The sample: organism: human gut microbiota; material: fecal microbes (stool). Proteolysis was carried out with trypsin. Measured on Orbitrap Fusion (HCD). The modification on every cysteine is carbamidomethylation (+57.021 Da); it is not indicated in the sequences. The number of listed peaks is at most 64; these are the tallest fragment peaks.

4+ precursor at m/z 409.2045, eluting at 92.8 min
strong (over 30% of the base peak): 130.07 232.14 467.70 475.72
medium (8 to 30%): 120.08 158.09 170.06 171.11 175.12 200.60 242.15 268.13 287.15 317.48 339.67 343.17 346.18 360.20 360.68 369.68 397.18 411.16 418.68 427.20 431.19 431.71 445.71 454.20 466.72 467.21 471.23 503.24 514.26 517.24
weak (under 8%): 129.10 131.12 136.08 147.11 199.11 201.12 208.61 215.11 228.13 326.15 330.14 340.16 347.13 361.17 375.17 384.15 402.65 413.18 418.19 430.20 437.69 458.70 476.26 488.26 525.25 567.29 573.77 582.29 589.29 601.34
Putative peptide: LQTNGAVPDVLQQGR + a calcium ion in place of two protons (+37.947 Da) (site open) - 90%
Marked peaks:
  475.72 y8(2+)
  232.14 y2
  427.20 y7(2+)
  175.12 y1
  360.20 y3
  467.21 y8-NH3(2+)
  471.23 y4-NH3
  343.17 y3-NH3
  418.68 y7-NH3(2+)
  514.26 b5
  466.72 y8-H2O(2+)
  158.09 y1-NH3
  242.15 b2
  488.26 y4
  228.13 int. GAV
  589.29 y11(2+)
  215.11 y2-NH3
  567.29 b6-H2O
  525.25 y9(2+)
  418.19 y7-H2O(2+)
  601.34 y5